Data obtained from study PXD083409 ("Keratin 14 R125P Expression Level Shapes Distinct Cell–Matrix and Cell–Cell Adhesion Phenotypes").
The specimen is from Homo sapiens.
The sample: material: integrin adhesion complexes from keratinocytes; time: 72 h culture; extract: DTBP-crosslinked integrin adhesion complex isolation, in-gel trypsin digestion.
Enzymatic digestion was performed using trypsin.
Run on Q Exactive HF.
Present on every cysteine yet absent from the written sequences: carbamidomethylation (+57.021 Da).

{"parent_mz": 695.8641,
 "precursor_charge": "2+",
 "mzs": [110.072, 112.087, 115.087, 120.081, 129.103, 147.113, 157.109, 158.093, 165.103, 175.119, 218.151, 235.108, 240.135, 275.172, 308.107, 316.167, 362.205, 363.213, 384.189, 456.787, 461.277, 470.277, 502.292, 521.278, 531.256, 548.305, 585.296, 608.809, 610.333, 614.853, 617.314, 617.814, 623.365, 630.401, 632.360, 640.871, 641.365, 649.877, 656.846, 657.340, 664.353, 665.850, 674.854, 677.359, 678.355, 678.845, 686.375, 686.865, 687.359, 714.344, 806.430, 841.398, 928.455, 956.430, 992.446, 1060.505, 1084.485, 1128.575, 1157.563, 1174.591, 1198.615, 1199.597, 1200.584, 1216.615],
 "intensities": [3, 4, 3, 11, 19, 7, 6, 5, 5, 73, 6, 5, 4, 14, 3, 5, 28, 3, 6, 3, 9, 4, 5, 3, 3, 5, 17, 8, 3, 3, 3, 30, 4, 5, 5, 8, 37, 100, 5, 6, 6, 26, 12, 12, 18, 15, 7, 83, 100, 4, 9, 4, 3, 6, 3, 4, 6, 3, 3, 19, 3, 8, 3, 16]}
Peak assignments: 112.09 is imm R-NH3; 120.08 is imm F; 157.11 is y(1)-H2O; 158.09 is y(1)-NH3; 175.12 is y(1); 384.19 is b(7)-H2O^2; 470.28 is b(4); 585.30 is b(5); 608.81 is b(10)^2; 617.81 is y(10)^2; 686.87 is prec-H2O^2; 714.34 is b(6); 806.43 is y(6); 1060.51 is b(9); 1216.62 is b(10)
Putative peptide: RLAEDEAFQRR
Probability: 0.99
Mods: none | Elemental formula: C58H95N21O19 | Matched intensity: 33% | Backbone bonds with an ion: 6 of 10 | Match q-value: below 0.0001 | Organism: Homo sapiens